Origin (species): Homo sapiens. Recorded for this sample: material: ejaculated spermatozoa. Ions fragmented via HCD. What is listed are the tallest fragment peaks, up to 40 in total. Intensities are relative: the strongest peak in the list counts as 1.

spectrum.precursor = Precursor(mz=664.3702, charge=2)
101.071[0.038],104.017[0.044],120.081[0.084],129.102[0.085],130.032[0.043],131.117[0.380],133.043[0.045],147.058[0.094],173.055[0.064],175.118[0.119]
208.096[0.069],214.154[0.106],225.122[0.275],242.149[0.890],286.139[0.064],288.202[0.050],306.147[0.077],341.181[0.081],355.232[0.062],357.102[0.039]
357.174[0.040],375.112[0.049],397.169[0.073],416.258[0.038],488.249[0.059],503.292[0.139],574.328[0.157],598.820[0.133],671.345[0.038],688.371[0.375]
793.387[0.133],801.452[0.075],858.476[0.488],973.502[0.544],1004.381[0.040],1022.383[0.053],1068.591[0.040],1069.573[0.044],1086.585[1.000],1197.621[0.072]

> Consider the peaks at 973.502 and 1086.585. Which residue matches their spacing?
The spacing comes out at 113.083. That corresponds to leucine or isoleucine (L/I), residue mass 113.084.

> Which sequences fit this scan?
IQLDGLNASQIR - 99%

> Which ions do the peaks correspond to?
imm. Q (101.071), DG internal (173.055), y1 (175.118), a2 (214.154), b2-NH3 (225.122), b2 (242.149), LDG internal (286.139), y2 (288.202), b3 (355.232), QLD internal (357.174), y3 (416.258), y4 (503.292), y5 (574.328), y11-H2O²⁺ (598.820), y6-NH3 (671.345), y6 (688.371), y7 (801.452), y8 (858.476), y9 (973.502), y10 (1086.585), y11-NH3 (1197.621)

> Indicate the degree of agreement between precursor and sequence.
The deviation from the calculated m/z of 664.3701 is +0.2 ppm.

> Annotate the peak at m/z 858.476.
m/z 858.476 is y8: the last 8 residues (GLNASQIR), charge 1+.

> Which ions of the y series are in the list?
y1, y2, y3, y4, y5, y6, y7, y8, y9 and y10.